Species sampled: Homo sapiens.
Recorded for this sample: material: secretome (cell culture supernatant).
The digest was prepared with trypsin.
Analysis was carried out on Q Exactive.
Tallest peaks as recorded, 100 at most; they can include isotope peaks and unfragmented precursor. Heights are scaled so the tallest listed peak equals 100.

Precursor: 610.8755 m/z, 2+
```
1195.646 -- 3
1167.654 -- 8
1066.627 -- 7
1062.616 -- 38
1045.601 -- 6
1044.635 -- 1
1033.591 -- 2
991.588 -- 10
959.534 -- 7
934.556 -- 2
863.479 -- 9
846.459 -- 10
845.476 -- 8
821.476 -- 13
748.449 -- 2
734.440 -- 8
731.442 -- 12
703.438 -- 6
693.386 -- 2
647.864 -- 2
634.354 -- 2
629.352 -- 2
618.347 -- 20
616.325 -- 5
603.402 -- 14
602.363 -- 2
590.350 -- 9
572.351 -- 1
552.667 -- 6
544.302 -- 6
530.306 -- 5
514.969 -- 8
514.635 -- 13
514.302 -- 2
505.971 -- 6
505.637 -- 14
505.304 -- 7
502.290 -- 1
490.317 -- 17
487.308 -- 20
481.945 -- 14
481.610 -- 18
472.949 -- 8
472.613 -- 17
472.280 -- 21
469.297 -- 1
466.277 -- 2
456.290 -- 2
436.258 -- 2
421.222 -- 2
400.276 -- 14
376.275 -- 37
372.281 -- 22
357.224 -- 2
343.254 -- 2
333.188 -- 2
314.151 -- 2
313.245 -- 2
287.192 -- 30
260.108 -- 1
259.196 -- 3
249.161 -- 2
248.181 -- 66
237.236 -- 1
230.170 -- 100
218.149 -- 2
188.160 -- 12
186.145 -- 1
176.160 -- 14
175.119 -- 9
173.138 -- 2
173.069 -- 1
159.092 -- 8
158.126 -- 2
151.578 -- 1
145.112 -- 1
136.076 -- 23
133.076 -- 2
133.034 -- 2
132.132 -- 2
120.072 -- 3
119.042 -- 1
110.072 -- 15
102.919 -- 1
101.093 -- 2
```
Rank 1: [TMT6plex]-GISMLNK[TMT6plex]
Est. probability: 99%
Modified residues: a TMT 6/10/11-plex tag on the N-terminus and a TMT 6/10/11-plex tag on K7
Chemical formula: C48[13C]8H99N11[15N]2O14S
Precursor error: +0.0 ppm
Intensity explained: 40%
Protein: Inter-alpha-trypsin inhibitor heavy chain H3 (ITIH3, Q06033)
Organism: Homo sapiens
Observed mass: 1219.736 Da
Residues whose order the peaks leave open: none
Interpreted peaks: 376.275 is y1 +K[TMT6plex], 490.317 is y2 +N, 603.402 is y3 +L, 734.440 is y4 +M, 821.476 is y5 +S, 934.556 is y6 +I, 287.192 is b1 +[TMT6plex]-G, 400.276 is b2 +I, 487.308 is b3 +S, 618.347 is b4 +M, 845.476 is b6 +LN, 469.297 is b3-H2O, 259.196 is a1, 372.281 is a2, 590.350 is a4, 602.363 is p-NH3++, 230.170 is whole tag